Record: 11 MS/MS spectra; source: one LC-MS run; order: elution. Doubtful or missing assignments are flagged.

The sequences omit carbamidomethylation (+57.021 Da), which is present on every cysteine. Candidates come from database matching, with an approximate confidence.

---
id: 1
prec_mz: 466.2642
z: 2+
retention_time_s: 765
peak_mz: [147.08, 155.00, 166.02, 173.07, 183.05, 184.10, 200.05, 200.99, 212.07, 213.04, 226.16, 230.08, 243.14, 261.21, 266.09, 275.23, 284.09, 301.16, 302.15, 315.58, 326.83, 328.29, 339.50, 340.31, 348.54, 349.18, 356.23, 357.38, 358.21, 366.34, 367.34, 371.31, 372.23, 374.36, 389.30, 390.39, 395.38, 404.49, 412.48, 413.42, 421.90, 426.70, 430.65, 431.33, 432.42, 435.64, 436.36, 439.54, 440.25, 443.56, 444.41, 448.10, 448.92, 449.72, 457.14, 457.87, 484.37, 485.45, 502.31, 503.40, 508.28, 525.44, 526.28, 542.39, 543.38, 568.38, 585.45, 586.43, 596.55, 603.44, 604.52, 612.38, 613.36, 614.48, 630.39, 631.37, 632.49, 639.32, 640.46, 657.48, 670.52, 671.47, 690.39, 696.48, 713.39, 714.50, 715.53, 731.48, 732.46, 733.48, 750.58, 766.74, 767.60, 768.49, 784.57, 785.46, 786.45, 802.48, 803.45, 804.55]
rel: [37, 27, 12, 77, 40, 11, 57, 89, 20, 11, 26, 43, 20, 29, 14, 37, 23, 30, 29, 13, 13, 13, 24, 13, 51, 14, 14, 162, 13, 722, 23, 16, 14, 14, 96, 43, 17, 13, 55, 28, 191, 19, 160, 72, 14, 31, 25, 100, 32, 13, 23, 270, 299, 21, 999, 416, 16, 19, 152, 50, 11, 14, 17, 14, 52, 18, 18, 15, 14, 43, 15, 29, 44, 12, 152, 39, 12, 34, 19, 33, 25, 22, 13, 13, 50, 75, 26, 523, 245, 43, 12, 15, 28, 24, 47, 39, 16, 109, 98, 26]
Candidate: AQ(+0.98)TQLNKK
Certainty: fairly high
Mods: deamidation on Q2 | From protein: DNA topoisomerase 2-beta (TOP2B, Q02880) | Taxon: Homo sapiens | Observed mass: 930.514 Da | Order not shown by the fragments: none
Annotated peaks: 457.14 -> precursor-H2O++, 366.34 -> y6++, 731.48 -> y6, 732.46 -> y6 isotope, 421.90 -> y7-H2O++, 357.38 -> y6-H2O++, 430.65 -> y7++, 502.31 -> y4, 630.39 -> y5, 389.30 -> y3, 200.99 -> b2, 173.07 -> a2, 714.50 -> y6-NH3, 543.38 -> b5, 503.40 -> y4 isotope, 713.39 -> y6-H2O, 613.36 -> y5-NH3, 183.05 -> b2-H2O, 631.37 -> y5 isotope, 147.08 -> y1, 275.23 -> y2, 639.32 -> b6-H2O, 657.48 -> b6, 715.53 -> y6-NH3 isotope, 284.09 -> b3-H2O, 640.46 -> b6-H2O isotope, 614.48 -> y5-NH3 isotope

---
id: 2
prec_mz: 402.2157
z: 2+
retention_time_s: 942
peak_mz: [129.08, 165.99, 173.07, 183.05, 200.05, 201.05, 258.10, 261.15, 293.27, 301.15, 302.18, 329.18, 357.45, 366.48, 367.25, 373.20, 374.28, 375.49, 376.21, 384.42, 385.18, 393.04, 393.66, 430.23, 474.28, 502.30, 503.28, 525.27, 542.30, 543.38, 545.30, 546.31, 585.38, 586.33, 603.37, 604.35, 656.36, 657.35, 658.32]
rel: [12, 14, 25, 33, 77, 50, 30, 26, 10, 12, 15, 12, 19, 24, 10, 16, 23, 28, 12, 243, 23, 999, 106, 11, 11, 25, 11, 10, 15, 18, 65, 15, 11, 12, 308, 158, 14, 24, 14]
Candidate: AQ(+0.98)TQLNK
Certainty: low
Lower-ranked matches: AQTQ(+0.98)LNK [low]
Too few site-determining ions to place the modification firmly.
From protein: DNA topoisomerase 2-beta (TOP2B, Q02880) | Taxon: Homo sapiens | Observed mass: 802.417 Da
Annotated peaks for the leading candidate: 393.04 -> precursor-H2O++, 603.37 -> y5, 604.35 -> y5 isotope, 183.05 -> b2-H2O, 261.15 -> y2, 502.30 -> y4, 173.07 -> a2, 657.35 -> b6, 374.28 -> y3, 658.32 -> b6 isotope, 503.28 -> y4 isotope

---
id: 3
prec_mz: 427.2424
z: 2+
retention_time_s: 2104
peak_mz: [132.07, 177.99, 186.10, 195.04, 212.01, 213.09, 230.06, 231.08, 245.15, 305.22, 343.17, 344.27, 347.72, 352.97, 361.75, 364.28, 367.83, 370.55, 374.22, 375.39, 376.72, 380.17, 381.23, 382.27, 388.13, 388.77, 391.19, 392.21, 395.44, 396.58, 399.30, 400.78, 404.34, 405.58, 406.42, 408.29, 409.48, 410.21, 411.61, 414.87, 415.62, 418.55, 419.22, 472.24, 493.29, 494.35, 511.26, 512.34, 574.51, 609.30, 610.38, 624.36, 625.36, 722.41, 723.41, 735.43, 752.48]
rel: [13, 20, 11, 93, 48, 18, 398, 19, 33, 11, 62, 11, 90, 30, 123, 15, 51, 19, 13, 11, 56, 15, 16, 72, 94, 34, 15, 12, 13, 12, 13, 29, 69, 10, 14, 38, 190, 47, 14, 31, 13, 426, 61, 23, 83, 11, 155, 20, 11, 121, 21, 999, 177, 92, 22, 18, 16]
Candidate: TQLEHIL
Certainty: high
Mods: none | Observed mass: 852.470 Da | Specificity: one end was not made by the enzyme | Order not shown by the fragments: none
Annotated peaks: 624.36 -> y5, 418.55 -> precursor-H2O++, 230.06 -> b2, 625.36 -> y5 isotope, 511.26 -> y4, 361.75 -> b6++, 609.30 -> b5, 722.41 -> b6, 493.29 -> y4-H2O, 382.27 -> y3, 343.17 -> b3, 376.72 -> y6++, 212.01 -> b2-H2O, 245.15 -> y2, 472.24 -> b4, 723.41 -> b6 isotope, 610.38 -> b5 isotope, 512.34 -> y4 isotope, 494.35 -> y4-H2O isotope

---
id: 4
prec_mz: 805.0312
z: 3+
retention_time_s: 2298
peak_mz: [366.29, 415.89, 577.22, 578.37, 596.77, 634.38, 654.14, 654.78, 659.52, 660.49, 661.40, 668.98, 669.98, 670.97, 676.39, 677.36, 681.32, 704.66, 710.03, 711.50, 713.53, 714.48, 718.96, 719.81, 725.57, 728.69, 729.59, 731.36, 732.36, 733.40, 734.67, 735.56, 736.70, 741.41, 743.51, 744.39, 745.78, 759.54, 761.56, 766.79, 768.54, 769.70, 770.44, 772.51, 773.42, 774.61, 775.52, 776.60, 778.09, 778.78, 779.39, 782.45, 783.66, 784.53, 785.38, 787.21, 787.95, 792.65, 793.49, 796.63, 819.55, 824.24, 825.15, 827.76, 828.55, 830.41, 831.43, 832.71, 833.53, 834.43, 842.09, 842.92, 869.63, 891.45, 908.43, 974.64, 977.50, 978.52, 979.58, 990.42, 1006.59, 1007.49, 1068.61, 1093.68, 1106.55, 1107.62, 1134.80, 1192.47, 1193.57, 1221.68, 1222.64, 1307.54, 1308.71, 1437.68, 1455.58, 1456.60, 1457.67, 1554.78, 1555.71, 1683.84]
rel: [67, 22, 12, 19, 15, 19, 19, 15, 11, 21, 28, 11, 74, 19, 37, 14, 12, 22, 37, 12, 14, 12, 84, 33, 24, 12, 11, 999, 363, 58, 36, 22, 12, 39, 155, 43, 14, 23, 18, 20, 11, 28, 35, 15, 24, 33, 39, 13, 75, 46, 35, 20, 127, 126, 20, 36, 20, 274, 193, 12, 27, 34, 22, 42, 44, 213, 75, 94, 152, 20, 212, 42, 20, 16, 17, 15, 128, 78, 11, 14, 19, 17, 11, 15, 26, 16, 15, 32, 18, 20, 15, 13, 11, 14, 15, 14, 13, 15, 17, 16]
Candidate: no peptide assigned
Observed mass: 2412.072 Da

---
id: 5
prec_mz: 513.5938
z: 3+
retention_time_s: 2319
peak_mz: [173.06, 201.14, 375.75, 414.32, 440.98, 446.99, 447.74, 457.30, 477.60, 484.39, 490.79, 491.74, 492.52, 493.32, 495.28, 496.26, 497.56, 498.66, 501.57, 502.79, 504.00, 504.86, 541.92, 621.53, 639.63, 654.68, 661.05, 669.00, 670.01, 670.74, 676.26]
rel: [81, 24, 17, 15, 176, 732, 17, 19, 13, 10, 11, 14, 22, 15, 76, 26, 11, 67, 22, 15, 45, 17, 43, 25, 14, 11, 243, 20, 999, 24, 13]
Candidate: SIPSLVDGFKPGQR with a calcium ion in place of two protons (+37.947 Da) (unlocalised)
Certainty: low
Observed mass: 1537.760 Da
Annotated peaks: 670.01 -> y12++, 446.99 -> y12+++, 661.05 -> y12-H2O++, 440.98 -> y12-H2O+++, 173.06 -> a2, 541.92 -> b10++, 621.53 -> y11++, 201.14 -> b2

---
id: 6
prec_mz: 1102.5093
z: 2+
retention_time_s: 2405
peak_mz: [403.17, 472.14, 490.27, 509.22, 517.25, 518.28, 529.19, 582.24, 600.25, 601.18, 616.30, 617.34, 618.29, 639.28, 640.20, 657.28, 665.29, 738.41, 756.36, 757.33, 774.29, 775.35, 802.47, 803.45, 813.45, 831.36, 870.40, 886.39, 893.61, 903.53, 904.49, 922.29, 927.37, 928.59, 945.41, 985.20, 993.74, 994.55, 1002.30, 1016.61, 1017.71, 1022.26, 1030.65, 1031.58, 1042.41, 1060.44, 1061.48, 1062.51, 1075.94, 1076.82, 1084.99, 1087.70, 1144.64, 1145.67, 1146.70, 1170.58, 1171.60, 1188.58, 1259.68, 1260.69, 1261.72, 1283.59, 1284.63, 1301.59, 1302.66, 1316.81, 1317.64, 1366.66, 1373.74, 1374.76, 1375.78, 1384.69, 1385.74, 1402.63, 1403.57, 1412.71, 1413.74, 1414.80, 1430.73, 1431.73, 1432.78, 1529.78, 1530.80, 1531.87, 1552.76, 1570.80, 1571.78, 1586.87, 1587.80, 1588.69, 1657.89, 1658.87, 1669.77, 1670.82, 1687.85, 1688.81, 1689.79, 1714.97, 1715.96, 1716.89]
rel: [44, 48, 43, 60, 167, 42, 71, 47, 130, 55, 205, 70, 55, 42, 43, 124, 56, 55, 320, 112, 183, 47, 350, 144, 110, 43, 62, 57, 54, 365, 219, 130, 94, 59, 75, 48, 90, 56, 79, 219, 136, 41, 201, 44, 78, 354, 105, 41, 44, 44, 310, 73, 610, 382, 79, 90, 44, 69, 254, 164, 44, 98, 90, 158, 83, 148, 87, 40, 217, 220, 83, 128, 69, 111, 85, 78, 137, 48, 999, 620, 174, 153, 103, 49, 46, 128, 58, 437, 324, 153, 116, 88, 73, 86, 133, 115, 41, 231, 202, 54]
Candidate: SGGCGAGAGVGGGN(+0.98)GALTWVNNAAK
Certainty: high
Mods: deamidation on N14 | From protein: Isoform Beta-1 of DNA topoisomerase 2-beta (TOP2B, Q02880-2) | Taxon: Homo sapiens | Observed mass: 2203.004 Da | Order not shown by the fragments: S1-G2, G3-C4, N22-K25
Annotated peaks: 1430.73 -> y15, 1431.73 -> y15 isotope, 1144.64 -> y11, 1586.87 -> y17, 1145.67 -> y11 isotope, 903.53 -> y8, 1060.44 -> b14, 802.47 -> y7, 1587.80 -> y17 isotope, 756.36 -> b10-H2O, 1259.68 -> y12, 1714.97 -> y19, 1016.61 -> y9, 904.49 -> y8 isotope, 1373.74 -> y14, 616.30 -> y6, 1715.96 -> y19 isotope, 1030.65 -> y23++, 774.29 -> b10, 517.25 -> y5, 1260.69 -> y12 isotope, 1301.59 -> b17, 1529.78 -> y16, 1316.81 -> y13, 803.45 -> y7 isotope, 1413.74 -> y15-NH3, 1017.71 -> y9 isotope, 1687.85 -> b20, 922.29 -> y21++, 600.25 -> b8-H2O, 1570.80 -> b19-H2O, 1384.69 -> b18-H2O, 657.28 -> b9-H2O, 1657.89 -> y18, 1688.81 -> b20 isotope, 757.33 -> b10-H2O isotope, 1402.63 -> b18, 813.45 -> b11-H2O, 1061.48 -> b14 isotope, 1530.80 -> y16 isotope, 1283.59 -> b17-H2O, 927.37 -> b13-H2O, 1170.58 -> b16-H2O, 1284.63 -> b17-H2O isotope, 1658.87 -> y18 isotope, 1317.64 -> y13 isotope, 1670.82 -> b20-NH3, 1403.57 -> b18 isotope, 1302.66 -> b17 isotope, 1412.71 -> y15-H2O, 1042.41 -> b14-H2O, 945.41 -> b13, 1087.70 -> y10, 1669.77 -> b20-H2O, 529.19 -> b7-H2O, 617.34 -> y6 isotope, 1188.58 -> b16, 870.40 -> b12-H2O, 886.39 -> y8-NH3, 601.18 -> b8-H2O isotope, 618.29 -> b8, 893.61 -> y20++, 1414.80 -> y15-NH3 isotope, 472.14 -> b6-H2O, 775.35 -> b10 isotope, 403.17 -> y4, 831.36 -> b11, 490.27 -> b6, 518.28 -> y5 isotope

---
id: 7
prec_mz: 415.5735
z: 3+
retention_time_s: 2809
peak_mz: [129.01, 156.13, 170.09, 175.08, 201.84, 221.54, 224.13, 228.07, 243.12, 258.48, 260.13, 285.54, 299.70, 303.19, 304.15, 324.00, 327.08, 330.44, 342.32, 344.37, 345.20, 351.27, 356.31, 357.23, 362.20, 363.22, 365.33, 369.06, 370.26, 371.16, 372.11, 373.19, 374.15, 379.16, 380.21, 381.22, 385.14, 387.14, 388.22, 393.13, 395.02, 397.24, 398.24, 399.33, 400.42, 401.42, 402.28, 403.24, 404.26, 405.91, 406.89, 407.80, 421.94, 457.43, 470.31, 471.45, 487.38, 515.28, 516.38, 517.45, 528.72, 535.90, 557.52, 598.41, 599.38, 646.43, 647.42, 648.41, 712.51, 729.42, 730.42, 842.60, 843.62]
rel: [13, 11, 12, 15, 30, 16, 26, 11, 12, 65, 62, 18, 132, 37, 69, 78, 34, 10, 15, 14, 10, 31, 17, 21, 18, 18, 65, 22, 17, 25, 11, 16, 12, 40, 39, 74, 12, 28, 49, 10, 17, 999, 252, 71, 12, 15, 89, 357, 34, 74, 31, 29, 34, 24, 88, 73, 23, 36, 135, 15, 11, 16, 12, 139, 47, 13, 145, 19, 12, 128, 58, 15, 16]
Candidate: KDLIQMLVQ(+0.98)R
Certainty: high
Mods: deamidation on Q9 | From protein: DNA topoisomerase 2-beta (TOP2B, Q02880) | Taxon: Homo sapiens | Observed mass: 1243.699 Da | Order not shown by the fragments: K1-L3, Q9-R10
Annotated peaks: 403.24 -> y3, 647.42 -> y5, 598.41 -> b5, 516.38 -> y4, 299.70 -> b5++, 729.42 -> b6, 470.31 -> b4, 304.15 -> y2, 365.33 -> b6++, 730.42 -> b6 isotope, 388.22 -> y6++, 599.38 -> b5 isotope, 421.94 -> b7++, 404.26 -> y3 isotope, 357.23 -> b3, 648.41 -> y5 isotope, 517.45 -> y4 isotope

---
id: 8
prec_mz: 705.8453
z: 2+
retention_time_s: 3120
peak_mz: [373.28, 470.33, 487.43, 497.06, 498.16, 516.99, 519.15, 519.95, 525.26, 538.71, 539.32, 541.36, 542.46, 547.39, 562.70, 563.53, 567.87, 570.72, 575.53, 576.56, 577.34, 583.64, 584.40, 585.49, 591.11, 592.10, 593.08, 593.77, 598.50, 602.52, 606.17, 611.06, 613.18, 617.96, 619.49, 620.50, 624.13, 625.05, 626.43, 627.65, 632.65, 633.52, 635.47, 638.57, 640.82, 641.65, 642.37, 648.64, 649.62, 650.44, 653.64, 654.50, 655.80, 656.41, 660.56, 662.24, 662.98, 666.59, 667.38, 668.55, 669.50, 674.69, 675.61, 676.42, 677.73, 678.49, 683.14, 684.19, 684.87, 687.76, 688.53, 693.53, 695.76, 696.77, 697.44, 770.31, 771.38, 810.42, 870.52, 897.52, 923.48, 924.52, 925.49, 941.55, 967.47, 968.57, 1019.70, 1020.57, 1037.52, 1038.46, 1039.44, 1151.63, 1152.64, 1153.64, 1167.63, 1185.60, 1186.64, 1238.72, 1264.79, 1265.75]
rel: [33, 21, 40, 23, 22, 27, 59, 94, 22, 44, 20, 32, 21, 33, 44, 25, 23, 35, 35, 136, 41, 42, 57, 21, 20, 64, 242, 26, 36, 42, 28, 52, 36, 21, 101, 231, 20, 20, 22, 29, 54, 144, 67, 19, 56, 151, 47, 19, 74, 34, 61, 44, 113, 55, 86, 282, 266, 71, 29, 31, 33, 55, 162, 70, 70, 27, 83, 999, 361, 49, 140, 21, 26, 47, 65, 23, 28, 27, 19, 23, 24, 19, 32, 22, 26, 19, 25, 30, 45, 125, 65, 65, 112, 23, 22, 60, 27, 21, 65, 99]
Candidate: LLFPAVDDNLLK, carrying an iron(III) ion in place of three protons (+52.911 Da) at an undetermined site
Certainty: fairly high
From protein: DNA topoisomerase 2-beta (TOP2B, Q02880) | Taxon: Homo sapiens | Observed mass: 1409.676 Da
Annotated peaks: 593.08 -> y10++, 641.65 -> b6, 1038.46 -> b9, 1264.79 -> b11, 1151.63 -> b10, 1039.44 -> b9 isotope, 1037.52 -> y9, 602.52 -> y5, 487.43 -> y4, 923.48 -> y8-NH3, 1167.63 -> y10-NH3

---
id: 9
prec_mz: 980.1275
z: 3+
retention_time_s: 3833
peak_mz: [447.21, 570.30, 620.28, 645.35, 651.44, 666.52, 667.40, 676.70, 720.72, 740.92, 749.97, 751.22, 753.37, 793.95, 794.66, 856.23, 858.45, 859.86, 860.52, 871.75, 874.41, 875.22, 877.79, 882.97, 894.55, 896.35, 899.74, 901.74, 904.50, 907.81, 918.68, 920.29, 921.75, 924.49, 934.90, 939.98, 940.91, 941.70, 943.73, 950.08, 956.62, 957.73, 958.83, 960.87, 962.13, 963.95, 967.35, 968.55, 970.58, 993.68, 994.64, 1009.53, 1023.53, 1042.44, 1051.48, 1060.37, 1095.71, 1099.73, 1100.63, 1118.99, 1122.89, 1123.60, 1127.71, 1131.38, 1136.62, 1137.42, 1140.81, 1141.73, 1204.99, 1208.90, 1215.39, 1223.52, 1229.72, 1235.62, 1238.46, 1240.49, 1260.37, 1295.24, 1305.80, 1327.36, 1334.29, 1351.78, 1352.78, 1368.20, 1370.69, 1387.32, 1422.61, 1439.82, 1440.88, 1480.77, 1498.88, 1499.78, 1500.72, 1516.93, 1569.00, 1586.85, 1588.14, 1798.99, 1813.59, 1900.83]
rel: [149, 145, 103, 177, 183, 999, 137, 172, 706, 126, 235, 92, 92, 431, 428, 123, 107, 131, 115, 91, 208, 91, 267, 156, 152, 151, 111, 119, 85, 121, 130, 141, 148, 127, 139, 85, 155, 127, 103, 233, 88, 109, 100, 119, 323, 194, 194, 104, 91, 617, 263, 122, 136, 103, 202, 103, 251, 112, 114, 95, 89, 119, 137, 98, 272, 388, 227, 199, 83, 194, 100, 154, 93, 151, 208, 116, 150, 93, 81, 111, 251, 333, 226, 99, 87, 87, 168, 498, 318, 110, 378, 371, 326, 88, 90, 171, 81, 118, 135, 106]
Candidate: KTSFDQDSDVDIFPSDFPTEPPSLPR as its M+1 isotope
Certainty: low
Lower-ranked matches: KTSFDQ(+0.98)DSDVDIFPSDFPTEPPSLPR [very low]
Either deamidation, or the instrument picked a heavier isotope.
Observed mass: 2937.361 Da (M+1 peak)
Annotated peaks for the leading candidate: 666.52 -> y6, 720.72 -> y13++, 993.68 -> y9, 1439.82 -> y13, 793.95 -> y14++, 1498.88 -> b13, 1499.78 -> b13 isotope, 1351.78 -> b12, 1440.88 -> y13 isotope, 1136.62 -> b20++, 994.64 -> y9 isotope, 749.97 -> b13++, 1140.81 -> y10, 1352.78 -> b12 isotope, 1141.73 -> y10 isotope, 676.70 -> b12++, 1586.85 -> y14, 667.40 -> y6 isotope, 1123.60 -> b10, 957.73 -> y17++

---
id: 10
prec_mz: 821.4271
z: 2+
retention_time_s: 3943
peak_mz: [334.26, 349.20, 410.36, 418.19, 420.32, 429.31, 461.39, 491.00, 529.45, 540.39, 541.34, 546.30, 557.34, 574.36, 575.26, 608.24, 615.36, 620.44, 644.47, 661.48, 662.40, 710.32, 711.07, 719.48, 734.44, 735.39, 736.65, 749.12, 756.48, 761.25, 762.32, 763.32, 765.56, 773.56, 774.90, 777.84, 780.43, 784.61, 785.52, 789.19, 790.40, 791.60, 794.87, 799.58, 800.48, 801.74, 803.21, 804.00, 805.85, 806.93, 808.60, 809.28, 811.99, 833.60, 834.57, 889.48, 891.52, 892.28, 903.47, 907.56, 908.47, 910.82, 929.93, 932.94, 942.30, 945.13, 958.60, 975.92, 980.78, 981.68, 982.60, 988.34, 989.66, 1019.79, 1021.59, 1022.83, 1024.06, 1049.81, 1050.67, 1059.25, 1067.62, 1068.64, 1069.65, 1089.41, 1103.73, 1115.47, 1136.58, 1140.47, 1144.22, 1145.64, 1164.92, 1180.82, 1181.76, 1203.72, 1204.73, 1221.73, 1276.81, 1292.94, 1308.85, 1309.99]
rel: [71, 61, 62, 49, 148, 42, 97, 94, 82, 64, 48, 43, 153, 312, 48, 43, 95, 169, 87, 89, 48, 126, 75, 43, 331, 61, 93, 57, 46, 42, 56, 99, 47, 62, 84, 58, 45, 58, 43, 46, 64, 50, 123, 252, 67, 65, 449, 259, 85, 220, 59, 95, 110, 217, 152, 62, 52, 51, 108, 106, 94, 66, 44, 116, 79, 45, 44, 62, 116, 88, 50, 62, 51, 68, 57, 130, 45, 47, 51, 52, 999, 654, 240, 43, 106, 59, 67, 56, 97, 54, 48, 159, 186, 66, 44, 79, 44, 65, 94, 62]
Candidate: GFQQISFVN(+0.98)SIATTK
Certainty: low
Lower-ranked matches: GFQ(+0.98)QISFVNSIATTK [very low]; GFQQISFVNSIATTK as its M+1 isotope [very low]; GFQQ(+0.98)ISFVNSIATTK [very low]
From protein: DNA topoisomerase 2-beta (TOP2B, Q02880) | Taxon: Homo sapiens | Observed mass: 1640.840 Da
Annotated peaks for the leading candidate: 1068.64 -> y10, 574.36 -> b5, 1069.65 -> y10 isotope, 1181.76 -> y11, 620.44 -> y6, 557.34 -> b5-NH3, 834.57 -> y8, 420.32 -> y4, 907.56 -> b8, 461.39 -> b4, 661.48 -> b6, 644.47 -> b6-NH3, 790.40 -> b7-H2O, 889.48 -> b8-H2O, 349.20 -> y3, 808.60 -> b7, 1050.67 -> y10-H2O, 662.40 -> b6 isotope, 575.26 -> b5 isotope, 719.48 -> y13++, 546.30 -> a5

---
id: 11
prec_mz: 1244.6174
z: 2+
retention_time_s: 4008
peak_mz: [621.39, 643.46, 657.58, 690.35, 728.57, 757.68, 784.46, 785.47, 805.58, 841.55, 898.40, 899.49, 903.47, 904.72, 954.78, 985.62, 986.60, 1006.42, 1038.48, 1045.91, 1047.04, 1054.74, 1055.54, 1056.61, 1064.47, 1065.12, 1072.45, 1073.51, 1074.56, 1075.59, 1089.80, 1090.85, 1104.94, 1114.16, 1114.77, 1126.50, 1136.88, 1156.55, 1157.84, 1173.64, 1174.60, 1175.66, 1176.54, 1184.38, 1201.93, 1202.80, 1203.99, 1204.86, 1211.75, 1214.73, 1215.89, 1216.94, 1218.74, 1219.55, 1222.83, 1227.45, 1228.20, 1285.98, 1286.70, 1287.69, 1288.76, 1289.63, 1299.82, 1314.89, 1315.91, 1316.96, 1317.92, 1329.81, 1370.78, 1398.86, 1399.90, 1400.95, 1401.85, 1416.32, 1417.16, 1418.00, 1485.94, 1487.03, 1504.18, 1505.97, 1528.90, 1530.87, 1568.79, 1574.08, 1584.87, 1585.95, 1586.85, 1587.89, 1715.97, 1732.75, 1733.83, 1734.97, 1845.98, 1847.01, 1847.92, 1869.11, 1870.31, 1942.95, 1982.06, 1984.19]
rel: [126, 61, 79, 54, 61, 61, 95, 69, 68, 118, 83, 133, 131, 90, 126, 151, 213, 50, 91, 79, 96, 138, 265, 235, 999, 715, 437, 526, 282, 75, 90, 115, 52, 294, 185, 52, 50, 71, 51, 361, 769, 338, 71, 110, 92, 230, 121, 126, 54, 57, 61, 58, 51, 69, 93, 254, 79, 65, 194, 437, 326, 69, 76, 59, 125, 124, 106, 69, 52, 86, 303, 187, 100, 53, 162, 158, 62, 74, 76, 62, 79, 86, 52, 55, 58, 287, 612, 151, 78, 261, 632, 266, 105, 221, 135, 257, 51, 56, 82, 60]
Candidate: VYVPALIFGQ(+0.98)LLTSSNYDDDEK
Certainty: fairly high
Mods: deamidation on Q10 | From protein: DNA topoisomerase 2-beta (TOP2B, Q02880) | Taxon: Homo sapiens | Observed mass: 2487.220 Da | Order not shown by the fragments: V1-V3, P4-L6, D18-K22
Annotated peaks: 1064.47 -> y19++, 1072.45 -> y9, 1173.64 -> y10, 1399.90 -> y12, 1585.95 -> y14, 1732.75 -> y15, 1202.80 -> b11, 1286.70 -> y11, 1400.95 -> y12 isotope, 1417.16 -> b13, 1418.00 -> b13 isotope, 985.62 -> y8, 903.47 -> b8, 621.39 -> y5, 1315.91 -> b12, 1316.96 -> b12 isotope, 1203.99 -> b11 isotope, 1845.98 -> y16, 784.46 -> y6, 1089.80 -> b10, 1398.86 -> b13-H2O, 898.40 -> y7, 1528.90 -> y13, 1715.97 -> y15-NH3, 1504.18 -> b14, 1487.03 -> b14-NH3, 1156.55 -> y10-NH3, 1485.94 -> b14-H2O, 643.46 -> b6, 728.57 -> a7, 1574.08 -> b15-NH3, 1568.79 -> y14-NH3

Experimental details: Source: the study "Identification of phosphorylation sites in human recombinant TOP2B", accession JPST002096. Sample organism: Homo sapiens. The study asks how ERK1 and ERK2 regulate TOP2B during immediate early gene transcription. Recombinant deubiquitinated human TOP2B purified from HEK293 cells was phosphorylated in vitro by ERK1 or ERK2 forms, or given kinase storage buffer only, and the TOP2B gel band was analysed to map phosphorylation sites. Conditions of this sample: strain: HEK293 (protein source); material: recombinant deubiquitinated TOP2B protein, gel band; treatment: ERK2 kinase; method: nano C18 LC-MS/MS, LTQ-Orbitrap Velos Pro, CID top-10. The sample was digested using trypsin. Fragmentation: CID. Fragment tolerance: 0.5 m/z.